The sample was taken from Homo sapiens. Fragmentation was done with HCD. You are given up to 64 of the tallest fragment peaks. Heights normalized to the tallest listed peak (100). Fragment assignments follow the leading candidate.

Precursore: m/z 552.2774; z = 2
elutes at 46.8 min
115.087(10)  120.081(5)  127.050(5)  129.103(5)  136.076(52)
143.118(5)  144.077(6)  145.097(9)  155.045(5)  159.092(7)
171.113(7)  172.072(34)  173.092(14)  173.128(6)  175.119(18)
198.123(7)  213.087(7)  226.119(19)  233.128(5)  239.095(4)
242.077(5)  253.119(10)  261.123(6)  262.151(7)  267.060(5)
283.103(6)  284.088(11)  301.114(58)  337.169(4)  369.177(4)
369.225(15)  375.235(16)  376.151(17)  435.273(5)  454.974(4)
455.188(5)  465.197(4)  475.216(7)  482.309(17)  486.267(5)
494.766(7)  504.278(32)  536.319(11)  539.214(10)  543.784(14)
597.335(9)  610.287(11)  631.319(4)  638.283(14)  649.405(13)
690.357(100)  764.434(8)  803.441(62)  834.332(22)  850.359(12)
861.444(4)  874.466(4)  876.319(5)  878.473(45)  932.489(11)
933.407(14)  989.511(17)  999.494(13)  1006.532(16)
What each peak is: 690.357 (y5), 803.441 (y6), 301.114 (b3), 172.072 (b2), 504.278 (y4), 175.119 (y1), 989.511 (y8), 375.235 (y3), 284.088 (b3-NH3), 932.489 (y7), 262.151 (y2), 159.092 (immonium W), 283.103 (b3-H2O), 144.077 (a2), 155.045 (b2-NH3), 486.267 (y4-H2O), 337.169 (y5-NH3(2+))
ID: NGEIWELSR (prob. 0.99)
Molecular formula: C48H74N14O16 | Bonds covered: 8 of 8 | Neutral mass: 1102.540 Da | Order not shown by the fragments: none